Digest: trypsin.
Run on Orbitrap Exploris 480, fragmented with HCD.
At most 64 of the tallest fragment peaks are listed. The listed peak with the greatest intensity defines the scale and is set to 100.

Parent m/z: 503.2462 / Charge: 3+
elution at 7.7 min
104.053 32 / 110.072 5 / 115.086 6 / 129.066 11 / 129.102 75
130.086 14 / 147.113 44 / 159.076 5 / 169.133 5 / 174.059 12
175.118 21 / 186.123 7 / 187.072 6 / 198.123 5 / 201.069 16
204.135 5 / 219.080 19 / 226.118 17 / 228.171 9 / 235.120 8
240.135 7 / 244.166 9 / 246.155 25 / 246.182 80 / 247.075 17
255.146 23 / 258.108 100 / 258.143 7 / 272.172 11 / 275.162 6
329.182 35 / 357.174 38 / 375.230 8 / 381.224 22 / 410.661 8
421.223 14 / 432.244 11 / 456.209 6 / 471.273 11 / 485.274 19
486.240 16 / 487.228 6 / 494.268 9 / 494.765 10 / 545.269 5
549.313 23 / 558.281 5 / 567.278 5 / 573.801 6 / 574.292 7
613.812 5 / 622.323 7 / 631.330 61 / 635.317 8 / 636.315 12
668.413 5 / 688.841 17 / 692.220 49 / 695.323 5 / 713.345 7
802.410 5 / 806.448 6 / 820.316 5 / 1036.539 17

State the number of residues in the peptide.
It contains 13 residues.

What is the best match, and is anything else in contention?
MDPQTEKEPAPHK (prob. 0.99)

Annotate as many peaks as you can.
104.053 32 imm(M) / 110.072 5 imm(H) / 115.086 6 n/a / 129.066 11 n/a / 129.102 75 y1-18
130.086 14 y1-17 / 147.113 44 y1 / 159.076 5 n/a / 169.133 5 n/a / 174.059 12 n/a
175.118 21 n/a / 186.123 7 n/a / 187.072 6 n/a / 198.123 5 n/a / 201.069 16 n/a
204.135 5 n/a / 219.080 19 a2 / 226.118 17 n/a / 228.171 9 n/a / 235.120 8 n/a
240.135 7 n/a / 244.166 9 n/a / 246.155 25 n/a / 246.182 80 n/a / 247.075 17 b2
255.146 23 n/a / 258.108 100 n/a / 258.143 7 n/a / 272.172 11 n/a / 275.162 6 y5^2
329.182 35 n/a / 357.174 38 n/a / 375.230 8 n/a / 381.224 22 y3 / 410.661 8 n/a
421.223 14 y11^3 / 432.244 11 n/a / 456.209 6 int(PQTE) / 471.273 11 n/a / 485.274 19 n/a
486.240 16 n/a / 487.228 6 n/a / 494.268 9 n/a / 494.765 10 n/a / 545.269 5 n/a
549.313 23 y5 / 558.281 5 n/a / 567.278 5 n/a / 573.801 6 y10-18^2 / 574.292 7 y10-17^2
613.812 5 n/a / 622.323 7 y11-18^2 / 631.330 61 y11^2 / 635.317 8 n/a / 636.315 12 n/a
668.413 5 n/a / 688.841 17 y12^2 / 692.220 49 n/a / 695.323 5 n/a / 713.345 7 int(PQTEKE)
802.410 5 n/a / 806.448 6 y7 / 820.316 5 n/a / 1036.539 17 y9